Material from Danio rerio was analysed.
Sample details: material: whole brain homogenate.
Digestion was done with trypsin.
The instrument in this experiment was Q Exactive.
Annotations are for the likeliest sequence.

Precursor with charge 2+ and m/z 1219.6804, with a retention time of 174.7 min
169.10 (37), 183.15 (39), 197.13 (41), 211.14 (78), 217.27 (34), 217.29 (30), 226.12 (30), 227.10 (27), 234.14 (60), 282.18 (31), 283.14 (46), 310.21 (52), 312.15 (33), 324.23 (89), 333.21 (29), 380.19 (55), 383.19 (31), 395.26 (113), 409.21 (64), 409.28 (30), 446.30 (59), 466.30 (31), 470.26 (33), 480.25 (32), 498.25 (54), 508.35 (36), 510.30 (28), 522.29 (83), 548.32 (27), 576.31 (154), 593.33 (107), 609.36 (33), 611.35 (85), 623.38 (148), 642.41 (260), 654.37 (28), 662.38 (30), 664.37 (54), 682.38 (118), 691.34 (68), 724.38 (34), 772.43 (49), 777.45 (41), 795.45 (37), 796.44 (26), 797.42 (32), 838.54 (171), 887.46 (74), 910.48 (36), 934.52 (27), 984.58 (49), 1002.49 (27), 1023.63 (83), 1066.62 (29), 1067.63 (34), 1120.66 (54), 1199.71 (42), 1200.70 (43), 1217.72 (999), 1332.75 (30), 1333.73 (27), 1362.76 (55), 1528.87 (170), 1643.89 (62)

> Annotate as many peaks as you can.
y2 +SK: 234.14
y3 +V: 333.21
y4 +L: 446.30
y6 +PV: 642.41
y8 +PV: 838.54
y10 +GQ: 1023.63
y11 +P: 1120.66
y12 +P: 1217.72
y12^2: 609.36
y13 +D: 1332.75
y15 +PV: 1528.87
y16 +D: 1643.89
b5: 498.25
b7 +LA: 682.38
b9 +LD: 910.48
y12-H2O: 1199.71
y12-NH3: 1200.70
b5-H2O: 480.25
b6-H2O: 593.33
b7-H2O: 664.37
b8-H2O: 777.45
a5: 470.26
PL-CO internal: 183.15
PV internal: 197.13
PL internal: 211.14
QP internal: 226.12
EP internal: 227.10
PGQ internal: 283.14
PVL internal: 310.21
DPV internal: 312.15
PLL internal: 324.23
PPGQ internal: 380.19
PLLA internal: 395.26
PVDP internal: 409.21
VPVL internal: 409.28
PLLAL internal: 508.35
PPGQPV internal: 576.31
PLLALD internal: 623.38

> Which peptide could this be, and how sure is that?
* ASEPLLALDPVDPPGQPVPVLVSK	0.99

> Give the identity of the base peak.
m/z 1217.72 corresponds to y12, i.e. the last 12 residues (PPGQPVPVLVSK), charge 1+.

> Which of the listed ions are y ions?
y2, y3, y4, y6, y8, y10, y11, y12, y13, y15 and y16.